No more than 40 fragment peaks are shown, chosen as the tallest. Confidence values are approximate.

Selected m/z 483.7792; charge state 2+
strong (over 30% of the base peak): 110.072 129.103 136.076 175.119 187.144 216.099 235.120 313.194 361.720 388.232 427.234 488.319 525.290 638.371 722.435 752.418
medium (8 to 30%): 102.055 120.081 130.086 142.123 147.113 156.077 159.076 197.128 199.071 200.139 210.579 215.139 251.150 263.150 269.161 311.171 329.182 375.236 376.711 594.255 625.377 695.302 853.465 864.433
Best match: LTNLHNVR [0.99]
Elemental formula: C41H71N15O12 | Theoretical neutral mass: 965.5407 Da | Matched intensity: 49% | Protein: PTS system, mannose/fructose/sorbose IIA component (CD630_10740, Q18AT0) | Protein positions: 79-86 | Organism: Clostridioides difficile | Stretches of unproven order: N6-V7
Peak assignments: 110.072 (Imm-H); 175.119 (y1+); 187.144 (a2+); 197.128 (b2-H2O+); 215.139 (b2+); 216.099 (internal TN); 251.150 (internal LH); 263.150 (y4++); 311.171 (b3-H2O+); 329.182 (b3+); 376.711 (y6++); 388.232 (y3+); 427.234 (y7++); 525.290 (y4+); 638.371 (y5+); 752.418 (y6+); 853.465 (y7+)

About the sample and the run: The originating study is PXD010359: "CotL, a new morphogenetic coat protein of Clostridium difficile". The biological material was derived from Clostridioides difficile 630. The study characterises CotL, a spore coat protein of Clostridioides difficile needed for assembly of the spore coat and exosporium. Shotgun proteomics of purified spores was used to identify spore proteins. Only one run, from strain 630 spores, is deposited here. Sample conditions: strain: 630; material: spores; extract: total spore proteins, urea 8 M. The protein sample was treated with trypsin for digestion. Spectra were recorded on Q Exactive HF using HCD fragmentation.